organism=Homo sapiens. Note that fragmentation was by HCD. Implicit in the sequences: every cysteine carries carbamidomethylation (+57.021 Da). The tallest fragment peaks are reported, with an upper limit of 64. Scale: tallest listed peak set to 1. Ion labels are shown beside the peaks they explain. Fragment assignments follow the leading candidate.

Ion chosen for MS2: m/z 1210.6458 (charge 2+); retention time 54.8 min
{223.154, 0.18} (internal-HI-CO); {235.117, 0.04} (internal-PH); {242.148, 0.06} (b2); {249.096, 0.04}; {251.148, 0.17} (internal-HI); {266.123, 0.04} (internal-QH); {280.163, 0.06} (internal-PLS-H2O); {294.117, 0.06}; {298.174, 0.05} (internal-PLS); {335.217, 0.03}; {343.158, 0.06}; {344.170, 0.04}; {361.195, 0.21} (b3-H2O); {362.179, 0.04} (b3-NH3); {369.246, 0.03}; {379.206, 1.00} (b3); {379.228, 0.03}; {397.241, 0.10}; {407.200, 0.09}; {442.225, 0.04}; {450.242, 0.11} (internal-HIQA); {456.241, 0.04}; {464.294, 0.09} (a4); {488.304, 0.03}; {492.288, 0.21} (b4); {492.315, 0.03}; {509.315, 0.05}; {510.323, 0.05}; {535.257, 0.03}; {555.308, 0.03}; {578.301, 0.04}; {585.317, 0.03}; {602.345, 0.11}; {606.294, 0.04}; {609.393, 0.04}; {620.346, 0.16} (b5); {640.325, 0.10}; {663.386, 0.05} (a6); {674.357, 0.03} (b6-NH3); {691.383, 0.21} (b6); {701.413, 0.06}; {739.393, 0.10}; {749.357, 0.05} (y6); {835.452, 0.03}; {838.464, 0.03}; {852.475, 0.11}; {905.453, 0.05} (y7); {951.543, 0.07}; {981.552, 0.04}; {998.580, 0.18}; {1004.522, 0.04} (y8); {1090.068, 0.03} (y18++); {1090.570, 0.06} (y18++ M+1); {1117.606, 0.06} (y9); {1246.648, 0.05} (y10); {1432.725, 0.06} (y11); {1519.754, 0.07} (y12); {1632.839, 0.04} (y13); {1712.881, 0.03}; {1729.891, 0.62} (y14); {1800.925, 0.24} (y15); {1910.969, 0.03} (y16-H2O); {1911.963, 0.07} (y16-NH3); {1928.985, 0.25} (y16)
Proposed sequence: LQHIQAPLSWELVRPHIYGY
Probability correct: 0.99
Runners-up: none in contention
PTMs: none
Chemical formula: C115H170N30O28
Matched intensity: 71%
Cleavages seen: 13 of 19
Species: Homo sapiens
Precursor neutral mass: 2419.277 Da